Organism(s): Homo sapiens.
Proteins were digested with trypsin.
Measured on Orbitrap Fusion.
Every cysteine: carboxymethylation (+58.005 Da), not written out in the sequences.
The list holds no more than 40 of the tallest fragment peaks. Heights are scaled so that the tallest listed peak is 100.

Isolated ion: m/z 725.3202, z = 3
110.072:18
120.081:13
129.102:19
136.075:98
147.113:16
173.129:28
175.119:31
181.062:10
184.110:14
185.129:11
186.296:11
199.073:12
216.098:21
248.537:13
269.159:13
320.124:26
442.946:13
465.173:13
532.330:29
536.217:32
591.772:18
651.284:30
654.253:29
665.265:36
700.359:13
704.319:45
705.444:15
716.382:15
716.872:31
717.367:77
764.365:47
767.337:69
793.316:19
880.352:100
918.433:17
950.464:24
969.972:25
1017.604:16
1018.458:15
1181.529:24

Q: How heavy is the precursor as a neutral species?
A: Taking the proton mass 1.00728 off the m/z and then multiplying by 3 gives 2172.939 Da.

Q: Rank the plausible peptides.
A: SQEDGHIPPGYISQEACER (almost certain, 99%)

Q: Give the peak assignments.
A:
imm. H: 110.072
imm. Y: 136.075
y1+: 175.119
b2-NH3+: 199.073
b2+: 216.098
y3+: 465.173
y4+: 536.217
b6+: 654.253
y5+: 665.265
y12++: 704.319
b7+: 767.337
y6+: 793.316
y7+: 880.352
b10+: 1018.458
b11+: 1181.529

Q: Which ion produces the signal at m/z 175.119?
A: Ion y1+ is the peak at m/z 175.119: the last residue (R), charge 1+.

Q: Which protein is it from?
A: TRIO and F-actin-binding protein (TRIOBP, Q9H2D6), residues 2095 to 2113.

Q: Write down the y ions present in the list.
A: y1, y3, y4, y5, y6, y7 and y12.